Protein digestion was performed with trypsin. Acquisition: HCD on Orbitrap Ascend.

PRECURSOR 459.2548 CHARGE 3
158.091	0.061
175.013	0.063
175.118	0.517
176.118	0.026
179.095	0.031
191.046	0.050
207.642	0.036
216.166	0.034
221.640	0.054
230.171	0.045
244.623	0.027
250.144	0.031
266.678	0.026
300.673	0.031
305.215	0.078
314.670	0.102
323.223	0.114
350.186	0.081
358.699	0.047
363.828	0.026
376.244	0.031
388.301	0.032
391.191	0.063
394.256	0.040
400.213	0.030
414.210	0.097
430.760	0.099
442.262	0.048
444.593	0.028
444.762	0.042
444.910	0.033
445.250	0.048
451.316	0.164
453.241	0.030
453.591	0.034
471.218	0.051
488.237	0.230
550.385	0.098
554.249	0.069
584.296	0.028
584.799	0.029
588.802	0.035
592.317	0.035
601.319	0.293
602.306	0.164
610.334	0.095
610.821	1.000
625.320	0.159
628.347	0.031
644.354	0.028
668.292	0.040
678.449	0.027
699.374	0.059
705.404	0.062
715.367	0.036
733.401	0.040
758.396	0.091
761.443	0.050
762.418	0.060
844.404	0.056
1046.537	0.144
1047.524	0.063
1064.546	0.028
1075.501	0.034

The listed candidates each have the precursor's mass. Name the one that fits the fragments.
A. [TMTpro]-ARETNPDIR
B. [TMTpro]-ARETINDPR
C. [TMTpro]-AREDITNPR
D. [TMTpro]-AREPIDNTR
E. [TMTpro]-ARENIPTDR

Which one? E, [TMTpro]-ARENIPTDR.

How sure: 99%
Annotated peaks: 158.091 y(1)-17; 175.118 y(1); 244.623 y(4)^2; 266.678 b(2)^2; 376.244 b(1); 391.191 y(3); 444.762 b(5)^2; 471.218 y(4)-17; 488.237 y(4); 584.296 y(5)-17; 592.317 b(8)-18^2; 601.319 y(5); 644.354 b(3)-17; 715.367 y(6); 758.396 b(4)-17; 844.404 y(7)